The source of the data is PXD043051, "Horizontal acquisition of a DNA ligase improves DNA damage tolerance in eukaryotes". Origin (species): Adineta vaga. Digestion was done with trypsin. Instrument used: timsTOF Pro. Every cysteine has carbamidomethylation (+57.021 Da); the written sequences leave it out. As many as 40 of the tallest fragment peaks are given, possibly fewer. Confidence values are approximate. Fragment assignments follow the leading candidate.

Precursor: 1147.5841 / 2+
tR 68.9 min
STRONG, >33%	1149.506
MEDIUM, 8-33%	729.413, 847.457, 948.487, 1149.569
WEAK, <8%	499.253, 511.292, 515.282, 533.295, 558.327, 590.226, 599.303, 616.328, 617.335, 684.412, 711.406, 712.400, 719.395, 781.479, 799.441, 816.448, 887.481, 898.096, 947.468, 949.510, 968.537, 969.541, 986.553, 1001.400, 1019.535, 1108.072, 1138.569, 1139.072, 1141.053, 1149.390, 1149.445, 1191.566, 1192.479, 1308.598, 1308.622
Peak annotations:
533.295: y_5
719.395: y_7
847.457: y_9
948.487: y_10
1019.535: y_11
1308.598: y_13
947.468: y_19^2
515.282: b_5
616.328: b_6
729.413: b_7
816.448: b_8
887.481: b_9
986.553: b_10
599.303: b_6-17
711.406: b_7-18
712.400: b_7-17
968.537: b_10-18
969.541: b_10-17
1138.569: precursor-18^2
1139.072: precursor-17^2
Candidate peptides: {"ISSINTISAVCEATGASVSEVAK": "99%"}
Chemical formula: C95H164N26O37S
Bonds covered: 12 of 22
Measured neutral mass: 2293.154 Da
Stretches of unproven order: I1-I4, C11-E12, G15-A16, S17-V18, S19-K23